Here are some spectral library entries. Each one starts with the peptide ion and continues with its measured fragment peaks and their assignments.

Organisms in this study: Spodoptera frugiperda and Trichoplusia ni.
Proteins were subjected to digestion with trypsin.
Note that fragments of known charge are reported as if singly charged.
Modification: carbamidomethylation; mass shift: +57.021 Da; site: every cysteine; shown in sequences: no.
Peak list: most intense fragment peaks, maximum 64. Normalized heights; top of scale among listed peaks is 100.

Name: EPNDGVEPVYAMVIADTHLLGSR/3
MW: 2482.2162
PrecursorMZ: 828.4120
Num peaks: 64
110.071 17 Imm-H
120.081 64
129.102 18
133.086 24
136.076 67 Imm-Y
147.113 10
159.077 17
169.133 31 internal PV-CO
175.119 42 y1
181.096 13
185.165 7
197.128 24 internal PV
199.108 11 a2
201.123 12 internal VE-CO
209.092 23 b2-H2O
215.139 7
219.149 27
227.103 9 b2
229.117 9 internal VE
230.077 22 internal ND
235.107 12 internal YA
242.113 7
258.143 9 internal LGS
274.187 7
286.138 9 internal GVE
287.098 27 internal NDG
319.172 18 y3
323.135 31 b3-H2O
326.171 8 internal VEP
340.160 7
341.181 7
360.191 24 internal PVY
392.156 9
431.230 19 internal PVYA
432.258 16 y4
438.160 23 b4-H2O
471.225 15
478.156 10
495.183 59 b5-H2O
531.221 10
542.254 16
545.338 10 y5
548.246 36
562.274 20
566.257 12
594.253 12 b6-H2O
612.262 7 b6
661.346 13
662.323 17
682.400 16 y6
741.304 12 b7
783.446 50 y7
898.474 38 y8
937.423 15 b9
969.512 88 y9
1082.594 100 y10
1100.491 11 b10
1181.664 52 y11
1310.574 9
1312.704 49 y12
1383.735 31 y13
1385.749 7
1398.684 11
1546.805 19 y14
Confidence: 0.99

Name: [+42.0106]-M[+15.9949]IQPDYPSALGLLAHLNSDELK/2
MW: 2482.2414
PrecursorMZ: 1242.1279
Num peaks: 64
129.102 4 y1-H2O
130.086 2 y1-NH3
131.118 5
136.076 4 Imm-Y
147.113 5 y1
162.058 4 a1
175.119 2
185.092 2 internal PS
190.053 100 b1
192.049 2
211.144 2
213.087 14 internal PD
217.133 2
225.123 2
239.139 4 b2-CH4SO
242.150 33 internal IQ
256.128 4 internal PSA
260.197 5 y2
275.142 5 a2
303.137 23 b2
320.163 11
324.117 3
332.160 2
348.155 6 internal YPS
367.198 6 b3-CH4SO
369.213 3 internal PSAL
371.230 2 y3-H2O
376.150 12 internal PDY
383.156 7
401.168 4
431.195 8 b3
437.203 2
539.317 2 internal PSALGL
559.246 2
567.249 2
591.302 3 y5
613.266 3
631.273 2 internal PDYPSA
645.289 3
696.299 2
705.339 7 y6
818.424 8 y7
860.501 2
880.411 2
955.481 16 y8
1026.521 9 y9
1028.538 2
1082.058 2 y20-H2O++
1139.604 7 y10
1163.610 2
1235.659 2 y11-NH3
1252.686 2 y11
1289.693 2
1309.714 16 y12
1311.735 3
1422.807 4 y13
1493.841 3 y14
1531.807 3
1580.870 2 y15
1659.908 3 y16-H2O
1677.917 32 y16
1840.967 5
1840.986 5 y17
2053.051 17 y19
Confidence: 0.99

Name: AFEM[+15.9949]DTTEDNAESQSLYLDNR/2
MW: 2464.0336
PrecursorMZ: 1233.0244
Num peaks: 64
120.081 12 Imm-F
158.092 3 y1-NH3
175.119 15 y1
191.118 20 a2
195.077 5
213.086 5
215.139 3
219.113 19 b2
230.077 14 internal DN
258.144 3
259.074 12 internal EM[+15.9949]-H2O
263.069 11 internal M[+15.9949]D
272.135 12 y2-NH3
277.085 11 internal EM[+15.9949]
277.118 5 internal FE
289.161 100 y2
300.117 3
343.162 7 internal LDN
346.105 4 internal M[+15.9949]DT-H2O
348.155 14 b3
364.116 4 internal M[+15.9949]DT
374.101 13 internal EM[+15.9949]D-H2O
392.112 6 internal EM[+15.9949]D
404.187 25 y3
409.172 5
411.147 3
424.152 5 internal FEM[+15.9949]
426.198 12
429.151 4
444.210 6
447.154 3
457.138 4
475.150 7
495.192 4 b4
505.263 5 internal LYLD
517.273 31 y4
539.180 4 internal FEM[+15.9949]D
540.178 5
558.186 4
610.217 6 b5
640.224 4
647.266 3 b6-CH4SO
663.311 3 y5-NH3
680.335 43 y5
711.267 5 b6
778.362 6
793.420 14 y6
794.292 3
880.451 29 y7
965.426 4
991.487 3 y8-NH3
1008.512 8 y8
1095.542 33 y9
1137.471 3
1224.586 18 y10
1295.622 14 y11
1392.640 3 y12-NH3
1409.661 16 y12
1507.667 3 y13-NH3
1524.687 16 y13
1635.713 4 y14-H2O
1653.731 11 y14
1754.781 10 y15
1855.831 5 y16
Confidence: 0.99

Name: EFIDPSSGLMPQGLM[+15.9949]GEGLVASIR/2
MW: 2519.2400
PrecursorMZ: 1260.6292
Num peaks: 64
120.081 8 Imm-F
129.103 5
136.076 6
147.112 4
167.081 4 internal PS-H2O
175.119 17 y1
183.150 4
185.092 7 internal PS
201.123 5 internal SI
213.087 4 internal DP
226.119 6 internal PQ
229.117 9 internal ID
231.114 4
249.123 19 a2
254.114 6
258.145 5 internal SGL
259.109 4 b2-H2O
277.118 15 b2
282.142 5
288.117 4
288.202 5 y2
300.120 3 internal DPS
300.155 4 internal EGL
311.136 4
329.145 5 internal PSSG
372.191 7 b3-H2O
375.235 12 y3
414.237 11
424.220 5
442.229 15 internal PSSGL
446.272 16 y4
487.215 6 b4-H2O
497.272 8
529.259 3
543.256 3 internal PQGLM[+15.9949]
545.342 7 y5
555.259 4
557.258 11
573.272 13 internal PSSGLM
671.301 4 b6-H2O
688.293 4
715.445 16 y7
833.365 8 b8
901.514 14 y9
946.447 11 b9
984.552 6 y10-CH4SO
1008.520 4 y20++
1048.543 7 y10
1077.492 3 b10
1117.574 4
1154.643 11
1218.654 11 y12
1361.751 6
1379.763 100 y14-CH4SO
1426.725 4 y14-NH3
1443.763 74 y14
1510.798 10 y15-CH4SO
1511.813 11 y15-CH4SO iso1
1574.802 8 y15
1576.826 4
1680.915 8 y17-CH4SO
1767.936 4 y18-CH4SO
1952.036 3 y20-CH4SO
1953.021 5
Confidence: 0.99